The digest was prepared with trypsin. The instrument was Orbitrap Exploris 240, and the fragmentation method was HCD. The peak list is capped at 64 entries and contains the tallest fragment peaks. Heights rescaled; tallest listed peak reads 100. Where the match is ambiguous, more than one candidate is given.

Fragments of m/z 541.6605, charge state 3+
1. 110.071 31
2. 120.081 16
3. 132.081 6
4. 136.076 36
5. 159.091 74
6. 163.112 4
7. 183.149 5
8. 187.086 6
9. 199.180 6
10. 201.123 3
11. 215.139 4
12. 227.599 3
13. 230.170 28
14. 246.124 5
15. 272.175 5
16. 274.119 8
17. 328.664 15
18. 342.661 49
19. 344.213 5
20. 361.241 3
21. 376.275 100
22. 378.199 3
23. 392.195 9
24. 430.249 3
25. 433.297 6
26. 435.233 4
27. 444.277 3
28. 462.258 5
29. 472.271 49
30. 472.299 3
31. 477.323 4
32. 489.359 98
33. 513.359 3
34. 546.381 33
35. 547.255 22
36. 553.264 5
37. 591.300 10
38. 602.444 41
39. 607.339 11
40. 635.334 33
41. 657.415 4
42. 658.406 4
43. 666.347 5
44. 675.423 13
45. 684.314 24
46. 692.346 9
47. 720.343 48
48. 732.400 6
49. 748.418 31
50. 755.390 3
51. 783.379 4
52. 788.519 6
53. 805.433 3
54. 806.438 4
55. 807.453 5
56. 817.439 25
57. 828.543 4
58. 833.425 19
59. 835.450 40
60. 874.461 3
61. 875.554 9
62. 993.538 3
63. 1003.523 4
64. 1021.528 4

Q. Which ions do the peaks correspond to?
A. {"y1": 376.28, "y2": 489.36, "y3": 602.44, "y4": 788.52, "y5": 875.55, "b1": 344.21, "b2": 472.27, "b3": 635.33, "b4": 748.42, "b5": 835.45, "b6": 1021.53, "b5-18": 817.44, "b6-18": 1003.52, "a2": 444.28, "a3": 607.34, "a5": 807.45, "a6": 993.54, "int. LS": 201.12, "int. SW-28": 246.12, "int. SW": 274.12, "imm(Y)": 136.08, "imm(W)": 159.09, "whole tag": 230.17}

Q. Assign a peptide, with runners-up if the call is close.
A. [TMT6plex]-NQYLSWLIK[TMT6plex], confident, 99%

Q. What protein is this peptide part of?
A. Arylacetamide deacetylase (Aadac, Q99PG0), residues 388 to 396.

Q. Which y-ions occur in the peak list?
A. y1, y2, y3, y4 and y5.

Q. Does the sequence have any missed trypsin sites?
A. No missed sites.

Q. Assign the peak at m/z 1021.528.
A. The ion observed at m/z 1021.528 is b6. It represents the first 6 residues (NQYLSW), charge 1+.